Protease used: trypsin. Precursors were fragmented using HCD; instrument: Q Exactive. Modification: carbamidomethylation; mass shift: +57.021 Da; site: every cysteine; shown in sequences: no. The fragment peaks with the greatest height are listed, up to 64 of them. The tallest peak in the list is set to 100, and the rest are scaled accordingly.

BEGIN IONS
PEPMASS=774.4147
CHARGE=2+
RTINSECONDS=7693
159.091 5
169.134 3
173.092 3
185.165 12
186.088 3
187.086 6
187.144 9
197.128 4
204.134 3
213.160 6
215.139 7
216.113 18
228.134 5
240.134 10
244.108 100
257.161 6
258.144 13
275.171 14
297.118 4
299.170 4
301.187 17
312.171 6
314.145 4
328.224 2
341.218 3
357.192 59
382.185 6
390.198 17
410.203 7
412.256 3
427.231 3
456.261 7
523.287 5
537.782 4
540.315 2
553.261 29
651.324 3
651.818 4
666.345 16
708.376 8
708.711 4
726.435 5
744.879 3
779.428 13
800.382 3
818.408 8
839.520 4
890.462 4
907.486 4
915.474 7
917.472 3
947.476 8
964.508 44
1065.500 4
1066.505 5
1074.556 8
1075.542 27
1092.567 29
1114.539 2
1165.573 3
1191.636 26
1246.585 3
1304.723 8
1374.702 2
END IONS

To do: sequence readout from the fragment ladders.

Given a precursor m/z of 774.4147 and a charge of 2+, the neutral mass equals 1546.815 Da.

y ladder, read from the C-terminal end, beginning with water plus a proton (19.018):
y2 275.171: +256.153 = a gap that could be K + Q
y3 390.198: +115.027 = D
y4 553.261: +163.063 = Y
y5 666.345: +113.084 = L/I
y6 779.428: +113.083 = L/I
y7 907.486: +128.058 = Q
y8 964.508: +57.022 = G
y9 1092.567: +128.059 = Q
y10 1191.636: +99.069 = V
y11 1304.723: +113.087 = L/I
Delta (MH+ - last y): 243.10 = a gap that could be D + Q, or E + N, or G + W

b ladder as read from the N-terminus, with a proton (1.007) as the base:
b2 244.108: +243.101 = a gap that could be D + Q, or E + N, or G + W
b3 357.192: +113.084 = L/I
b4 456.261: +99.069 = V

That gives <243.101>LVQGQLLYD<256.153>; these steps do not settle the rest. L = Leu or Ile.

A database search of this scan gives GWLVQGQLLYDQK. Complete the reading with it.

GW weighs 243.101, for the gap of 243.101.
QK weighs 256.154, for the gap of 256.153.
Whole peptide: calculated 1546.814 Da, measured 1546.815.

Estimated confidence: firm
Peak labels:
244.108 b2
357.192 b3
964.508 y8
553.261 y4
1092.567 y9
1075.542 y9-NH3
1191.636 y10
216.113 a2
390.198 y3
666.345 y5
275.171 y2
258.144 y2-NH3
779.428 y6
185.165 internal-LV-CO
1304.723 y11
1074.556 y9-H2O
947.476 y8-NH3
456.261 b4
213.160 internal-LV
257.161 y2-H2O
228.134 internal-VQ
159.091 imm(W)
299.170 internal-GQL
537.782 y9-H2O^2
907.486 y7
314.145 internal-QGQ
890.462 y7-NH3
412.256 internal-GQLL
341.218 internal-LVQ
186.088 internal-QG
427.231 internal-QGQL